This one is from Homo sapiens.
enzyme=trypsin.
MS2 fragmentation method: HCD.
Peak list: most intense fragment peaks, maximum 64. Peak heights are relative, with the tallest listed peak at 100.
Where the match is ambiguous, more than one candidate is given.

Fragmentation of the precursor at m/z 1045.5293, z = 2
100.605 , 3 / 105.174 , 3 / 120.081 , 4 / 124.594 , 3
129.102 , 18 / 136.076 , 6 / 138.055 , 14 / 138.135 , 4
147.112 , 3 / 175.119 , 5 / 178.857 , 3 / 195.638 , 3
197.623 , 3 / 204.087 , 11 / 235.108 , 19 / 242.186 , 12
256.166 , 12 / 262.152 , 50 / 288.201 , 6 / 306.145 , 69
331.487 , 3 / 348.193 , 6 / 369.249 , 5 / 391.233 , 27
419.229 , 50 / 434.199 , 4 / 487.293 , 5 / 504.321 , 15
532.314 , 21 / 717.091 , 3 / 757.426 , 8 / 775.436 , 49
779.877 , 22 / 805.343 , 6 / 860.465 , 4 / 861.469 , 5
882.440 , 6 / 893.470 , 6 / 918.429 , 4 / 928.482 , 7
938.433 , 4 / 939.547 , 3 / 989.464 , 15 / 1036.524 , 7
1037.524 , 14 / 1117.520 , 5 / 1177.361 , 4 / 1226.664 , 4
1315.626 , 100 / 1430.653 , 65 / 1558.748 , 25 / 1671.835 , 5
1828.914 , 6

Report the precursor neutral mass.
Multiplying (m/z − 1.00728) by 2 gives a neutral mass of 2089.044 Da.

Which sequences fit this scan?
YAALLKDPTQALNEQGDSR 99%

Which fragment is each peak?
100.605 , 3 [?] / 105.174 , 3 [?] / 120.081 , 4 [?] / 124.594 , 3 [?]
129.102 , 18 [?] / 136.076 , 6 [imm Y] / 138.055 , 14 [?] / 138.135 , 4 [?]
147.112 , 3 [?] / 175.119 , 5 [y1] / 178.857 , 3 [?] / 195.638 , 3 [?]
197.623 , 3 [?] / 204.087 , 11 [?] / 235.108 , 19 [b2] / 242.186 , 12 [LK internal]
256.166 , 12 [AAL internal] / 262.152 , 50 [y2] / 288.201 , 6 [?] / 306.145 , 69 [b3]
331.487 , 3 [?] / 348.193 , 6 [?] / 369.249 , 5 [AALL internal] / 391.233 , 27 [a4]
419.229 , 50 [b4] / 434.199 , 4 [y4] / 487.293 , 5 [?] / 504.321 , 15 [a5]
532.314 , 21 [b5] / 717.091 , 3 [?] / 757.426 , 8 [b7-H2O] / 775.436 , 49 [b7]
779.877 , 22 [y14²⁺] / 805.343 , 6 [y7] / 860.465 , 4 [?] / 861.469 , 5 [?]
882.440 , 6 [?] / 893.470 , 6 [?] / 918.429 , 4 [y8] / 928.482 , 7 [y17²⁺]
938.433 , 4 [?] / 939.547 , 3 [?] / 989.464 , 15 [y9] / 1036.524 , 7 [precursor-H2O²⁺]
1037.524 , 14 [?] / 1117.520 , 5 [y10] / 1177.361 , 4 [?] / 1226.664 , 4 [?]
1315.626 , 100 [y12] / 1430.653 , 65 [y13] / 1558.748 , 25 [y14] / 1671.835 , 5 [y15]
1828.914 , 6 [b17]

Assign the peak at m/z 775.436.
m/z 775.436, ion b7, the first 7 residues (YAALLKD), charge 1+.

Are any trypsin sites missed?
1 altogether: after K6.